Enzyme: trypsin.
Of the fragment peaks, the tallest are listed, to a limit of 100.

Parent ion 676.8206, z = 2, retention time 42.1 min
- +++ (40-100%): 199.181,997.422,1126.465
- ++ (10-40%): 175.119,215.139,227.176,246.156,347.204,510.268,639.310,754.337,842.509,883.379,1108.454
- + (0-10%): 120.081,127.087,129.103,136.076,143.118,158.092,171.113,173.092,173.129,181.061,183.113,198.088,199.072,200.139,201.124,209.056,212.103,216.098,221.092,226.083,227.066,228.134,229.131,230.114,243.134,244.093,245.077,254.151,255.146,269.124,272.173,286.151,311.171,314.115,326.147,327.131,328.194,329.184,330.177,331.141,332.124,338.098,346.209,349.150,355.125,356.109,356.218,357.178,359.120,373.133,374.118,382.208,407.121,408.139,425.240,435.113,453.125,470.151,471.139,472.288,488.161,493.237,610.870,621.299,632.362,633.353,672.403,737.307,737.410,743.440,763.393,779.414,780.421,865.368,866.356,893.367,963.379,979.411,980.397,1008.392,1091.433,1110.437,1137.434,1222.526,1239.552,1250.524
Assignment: LLENEDEYTAR [almost certain]
PTMs: none; Molecular formula: C57H89N15O23; Monoisotopic mass: 1351.6256 Da; Intensity explained: 77%; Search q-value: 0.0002; Source protein: non-specific protein-tyrosine kinase (PTSG_10481, F2UPS8); Stretches of unproven order: none
What each peak is:
136.076	immonium Y
158.092	y1-NH3
173.092	int. TA
175.119	y1
199.181	a2
215.139	int. LE-CO
216.098	int. EN-CO
226.083	int. EN-H2O
227.066	int. ED-H2O
227.176	b2
229.131	y2-NH3
243.134	int. LE
244.093	int. EN
245.077	int. ED
246.156	y2
330.177	y3-NH3
347.204	y3
355.125	int. ENE-H2O
356.109	int. EDE-H2O
356.218	b3
357.178	int. LEN
359.120	int. NED
373.133	int. ENE
374.118	int. EDE
408.139	int. DEY
488.161	int. ENED
493.237	y4-NH3
510.268	y4
621.299	y5-H2O
639.310	y5
737.307	y6-NH3
754.337	y6
865.368	y7-H2O
866.356	y7-NH3
883.379	y7
979.411	y8-H2O
980.397	y8-NH3
997.422	y8
1108.454	y9-H2O
1126.465	y9
1222.526	y10-NH3
1239.552	y10